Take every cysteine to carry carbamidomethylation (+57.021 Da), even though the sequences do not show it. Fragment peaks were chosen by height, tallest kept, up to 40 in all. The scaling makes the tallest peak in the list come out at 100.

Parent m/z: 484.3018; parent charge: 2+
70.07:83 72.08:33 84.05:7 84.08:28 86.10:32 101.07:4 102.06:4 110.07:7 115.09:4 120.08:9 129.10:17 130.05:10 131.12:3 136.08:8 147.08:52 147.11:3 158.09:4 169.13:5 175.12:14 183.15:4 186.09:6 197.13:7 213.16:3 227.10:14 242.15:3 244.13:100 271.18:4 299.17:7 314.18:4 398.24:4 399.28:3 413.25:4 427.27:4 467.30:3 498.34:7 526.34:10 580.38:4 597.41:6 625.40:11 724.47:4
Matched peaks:
- y2, 244.13
- P immonium, 70.07
- y1, 147.08
- V immonium, 72.08
- L/I immonium, 86.10
- K-NH3 immonium, 84.08
- y2-NH3, 227.10
- b6, 625.40
- b5, 526.34
- y1-NH3, 130.05
- int. VP, 197.13
- int. GQL, 299.17
- Q-NH3 immonium, 84.05
- a5, 498.34
- int. GQ, 186.09
- a6, 597.41
- int. VP-CO, 169.13
- b7, 724.47
- b4, 427.27
- Q immonium, 101.07
- b3, 314.18
- int. GQLV, 398.24
- int. GQ-CO, 158.09
- a4, 399.28
- int. LV, 213.16
- int. QL, 242.15
Candidates:
1) KGQLVVVPQ, probability 99%
Calculated monoisotopic mass: 966.5862 Da | Precursor mass error: +2.9 ppm | Intensity explained: 84% | Observed mass: 966.589 Da | Specificity: one end was not made by the enzyme | Order not fixed by the main ion series: K1-Q3

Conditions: The peptides result from digestion with trypsin. How were the ions fragmented? By HCD.